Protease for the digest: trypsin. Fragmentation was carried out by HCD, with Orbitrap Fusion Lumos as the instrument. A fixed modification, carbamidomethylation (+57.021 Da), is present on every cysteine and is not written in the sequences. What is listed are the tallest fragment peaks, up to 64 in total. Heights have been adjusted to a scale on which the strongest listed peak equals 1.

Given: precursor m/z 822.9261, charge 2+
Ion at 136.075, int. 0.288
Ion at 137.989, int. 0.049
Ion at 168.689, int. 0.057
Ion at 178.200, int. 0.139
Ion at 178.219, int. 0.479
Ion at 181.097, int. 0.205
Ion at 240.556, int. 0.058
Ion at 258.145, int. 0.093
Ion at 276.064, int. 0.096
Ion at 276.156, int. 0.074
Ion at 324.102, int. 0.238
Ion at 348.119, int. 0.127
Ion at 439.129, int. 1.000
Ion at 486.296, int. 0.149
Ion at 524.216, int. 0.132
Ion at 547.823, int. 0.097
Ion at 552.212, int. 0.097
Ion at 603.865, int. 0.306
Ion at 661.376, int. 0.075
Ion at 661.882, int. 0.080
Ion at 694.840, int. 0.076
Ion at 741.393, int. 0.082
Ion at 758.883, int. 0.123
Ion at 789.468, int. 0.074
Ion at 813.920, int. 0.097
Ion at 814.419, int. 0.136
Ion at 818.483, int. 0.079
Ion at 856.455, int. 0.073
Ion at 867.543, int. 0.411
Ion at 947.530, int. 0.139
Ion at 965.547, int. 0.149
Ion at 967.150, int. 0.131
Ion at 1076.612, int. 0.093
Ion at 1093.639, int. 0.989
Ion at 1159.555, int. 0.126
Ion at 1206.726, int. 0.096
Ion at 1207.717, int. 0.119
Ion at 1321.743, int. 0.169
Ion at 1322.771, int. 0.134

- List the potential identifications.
  YCDLPEPRKPLEK
Confidence: 99%

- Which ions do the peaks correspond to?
  136.075 (immonium Y); 258.145 (y2-H2O); 276.064 (internal CD); 276.156 (y2); 324.102 (b2); 439.129 (b3); 486.296 (y4); 524.216 (a4); 552.212 (b4); 603.865 (y10++); 661.376 (y11++); 661.882 (y11++ isotope); 741.393 (y12++); 813.920 (prec-H2O++); 814.419 (prec-NH3++); 867.543 (y7); 1076.612 (y9-NH3); 1093.639 (y9); 1159.555 (b9); 1206.726 (y10); 1321.743 (y11)

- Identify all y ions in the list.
  y2, y4, y7, y9, y10, y11 and y12.